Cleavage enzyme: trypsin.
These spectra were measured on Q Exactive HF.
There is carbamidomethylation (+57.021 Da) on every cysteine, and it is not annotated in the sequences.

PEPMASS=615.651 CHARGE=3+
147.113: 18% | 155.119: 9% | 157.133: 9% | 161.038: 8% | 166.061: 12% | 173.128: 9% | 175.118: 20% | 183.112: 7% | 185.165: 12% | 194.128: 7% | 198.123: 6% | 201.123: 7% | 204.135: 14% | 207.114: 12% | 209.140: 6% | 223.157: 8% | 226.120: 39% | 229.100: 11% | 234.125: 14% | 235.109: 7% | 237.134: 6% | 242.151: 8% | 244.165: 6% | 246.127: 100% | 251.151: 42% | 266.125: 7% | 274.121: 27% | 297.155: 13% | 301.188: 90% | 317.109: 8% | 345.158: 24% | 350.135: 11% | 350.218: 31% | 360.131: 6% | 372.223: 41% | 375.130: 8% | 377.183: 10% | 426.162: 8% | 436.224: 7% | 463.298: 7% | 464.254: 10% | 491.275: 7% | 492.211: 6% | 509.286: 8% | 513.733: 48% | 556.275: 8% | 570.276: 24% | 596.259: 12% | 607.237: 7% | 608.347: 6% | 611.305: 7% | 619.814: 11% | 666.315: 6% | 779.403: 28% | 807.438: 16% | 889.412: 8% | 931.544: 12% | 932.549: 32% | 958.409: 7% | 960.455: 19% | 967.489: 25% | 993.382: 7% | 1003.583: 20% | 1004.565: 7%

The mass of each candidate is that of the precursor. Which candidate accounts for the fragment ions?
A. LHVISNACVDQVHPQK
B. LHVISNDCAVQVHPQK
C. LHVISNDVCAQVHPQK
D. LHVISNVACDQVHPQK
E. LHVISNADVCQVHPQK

Answer C: LHVISNDVCAQVHPQK. Matching the b and y ions to the spectrum gives 7 for A, 8 for B, 10 for C, 7 for D and 7 for E.

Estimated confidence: very strong
Peak identities:
147.113 y1
223.157 a2
251.151 b2
317.109 SND internal
350.218 b3
360.131 CAQ internal
372.223 y3
375.130 DVC internal
463.298 b4
491.275 y4-H2O
509.286 y4
608.347 y5
779.403 b7
807.438 y7
967.489 y8